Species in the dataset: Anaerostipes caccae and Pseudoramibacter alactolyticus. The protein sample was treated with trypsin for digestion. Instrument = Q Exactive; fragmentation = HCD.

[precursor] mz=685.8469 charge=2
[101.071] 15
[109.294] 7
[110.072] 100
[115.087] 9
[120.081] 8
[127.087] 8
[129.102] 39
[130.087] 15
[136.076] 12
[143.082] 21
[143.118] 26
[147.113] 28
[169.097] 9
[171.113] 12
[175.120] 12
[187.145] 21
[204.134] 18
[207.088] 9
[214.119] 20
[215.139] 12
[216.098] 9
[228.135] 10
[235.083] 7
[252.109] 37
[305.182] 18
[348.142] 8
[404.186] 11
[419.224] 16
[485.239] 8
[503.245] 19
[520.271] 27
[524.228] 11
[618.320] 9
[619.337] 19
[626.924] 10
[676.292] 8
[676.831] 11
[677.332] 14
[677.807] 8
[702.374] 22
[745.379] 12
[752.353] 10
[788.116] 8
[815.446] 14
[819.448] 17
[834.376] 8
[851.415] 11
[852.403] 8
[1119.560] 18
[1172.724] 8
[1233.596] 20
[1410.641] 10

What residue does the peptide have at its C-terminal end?
It is lysine (K).

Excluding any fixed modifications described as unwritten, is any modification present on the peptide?
Nope.

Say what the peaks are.
y1 +K = 147.113, y2 +G = 204.134, y3 +T = 305.182, y4 +N = 419.224, y5 +T = 520.271, y6 +V = 619.337, y8 +SI = 819.448, y10 +NW = 1119.560, b2 +HN = 252.109, b6 = 752.353, b7 +V = 851.415, y1-H2O = 129.102, y1-NH3 = 130.087, y5-NH3 = 503.245, b2-NH3 = 235.083, b3-H2O = 348.142, b7-NH3 = 834.376, parent-H2O 2+ = 676.831, parent-NH3 2+ = 677.332, internal-TN = 216.098, immonium H = 110.072

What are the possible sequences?
HNNWSIVTNTGK (firm)

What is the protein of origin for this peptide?
Glutamate--ammonia ligase, catalytic domain protein (glnA, B0MIV8, Anaerostipes caccae), residues 327 to 338.

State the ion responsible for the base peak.
m/z: 110.072 | Ion: immonium H | Description: the immonium ion of histidine